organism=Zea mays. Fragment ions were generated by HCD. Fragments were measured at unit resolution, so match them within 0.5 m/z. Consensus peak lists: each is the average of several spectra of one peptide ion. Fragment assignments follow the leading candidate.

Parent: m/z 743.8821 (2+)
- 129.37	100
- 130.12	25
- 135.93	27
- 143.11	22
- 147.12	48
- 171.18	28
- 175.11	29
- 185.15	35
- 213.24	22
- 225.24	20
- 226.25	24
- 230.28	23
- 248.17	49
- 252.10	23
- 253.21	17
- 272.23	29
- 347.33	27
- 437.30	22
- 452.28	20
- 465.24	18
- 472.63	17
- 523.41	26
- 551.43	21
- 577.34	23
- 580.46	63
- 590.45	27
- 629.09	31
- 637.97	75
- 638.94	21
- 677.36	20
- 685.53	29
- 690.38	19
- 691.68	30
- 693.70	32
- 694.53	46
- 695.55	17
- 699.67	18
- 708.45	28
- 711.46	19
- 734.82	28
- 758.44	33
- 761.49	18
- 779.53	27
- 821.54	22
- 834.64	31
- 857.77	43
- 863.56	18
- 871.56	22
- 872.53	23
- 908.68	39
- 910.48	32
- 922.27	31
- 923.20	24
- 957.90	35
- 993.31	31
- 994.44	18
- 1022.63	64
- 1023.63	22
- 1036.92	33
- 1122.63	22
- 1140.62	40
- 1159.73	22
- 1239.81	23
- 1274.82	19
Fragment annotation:
* 130.12 = y_1-17
* 147.12 = y_1
* 185.15 = a_2
* 213.24 = b_2
* 248.17 = y_2
* 347.33 = y_3
* 437.30 = a_4
* 465.24 = b_4
* 551.43 = a_5
* 577.34 = y_5
* 580.46 = y_10^2
* 637.97 = y_11^2
* 685.53 = y_12-18^2
* 690.38 = y_6-18
* 694.53 = y_12^2
* 708.45 = y_6
* 734.82 = precursor-18^2
* 761.49 = b_7-18
* 779.53 = b_7
* 821.54 = y_7
* 908.68 = y_8
* 910.48 = b_8
* 1022.63 = y_9
* 1023.63 = y_9 M+1
* 1122.63 = b_10-18
* 1140.62 = b_10
* 1159.73 = y_10
Possible identities:
1) VLDHNSIMTEVTK	0.99
Mods: none; Formula: C63H107N17O22S; Theoretical neutral mass: 1485.7497 Da; Bond coverage: 11 of 12